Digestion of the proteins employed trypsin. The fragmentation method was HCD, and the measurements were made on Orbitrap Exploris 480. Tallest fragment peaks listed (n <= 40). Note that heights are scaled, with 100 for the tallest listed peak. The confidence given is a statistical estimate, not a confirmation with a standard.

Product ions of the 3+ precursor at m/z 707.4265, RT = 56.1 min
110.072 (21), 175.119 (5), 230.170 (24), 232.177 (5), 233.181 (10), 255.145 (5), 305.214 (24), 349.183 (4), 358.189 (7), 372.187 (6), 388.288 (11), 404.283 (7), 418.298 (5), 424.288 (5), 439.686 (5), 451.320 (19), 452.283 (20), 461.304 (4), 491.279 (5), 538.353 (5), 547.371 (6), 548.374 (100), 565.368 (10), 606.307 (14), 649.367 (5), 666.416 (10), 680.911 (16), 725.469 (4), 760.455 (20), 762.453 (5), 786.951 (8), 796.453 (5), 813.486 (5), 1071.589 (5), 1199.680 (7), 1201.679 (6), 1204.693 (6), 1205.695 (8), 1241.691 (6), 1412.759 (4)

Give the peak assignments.
y1 +K(+304.21) 451.320, y2 +P 548.374, y4 +PD 760.455, b1 +(+304.21)-F 452.283, b2 +L 565.368, b3 +T 666.416, b4 +F 813.486, b6²⁺ +K(+304.21)D 680.911, b8²⁺ +PD 786.951, a1 424.288, int(TFK(+304.21)D) 796.453, intact tag 305.214

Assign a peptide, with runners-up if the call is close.
(+304.21)-FLTFK(+304.21)DPDPK(+304.21)
Match confidence: 0.99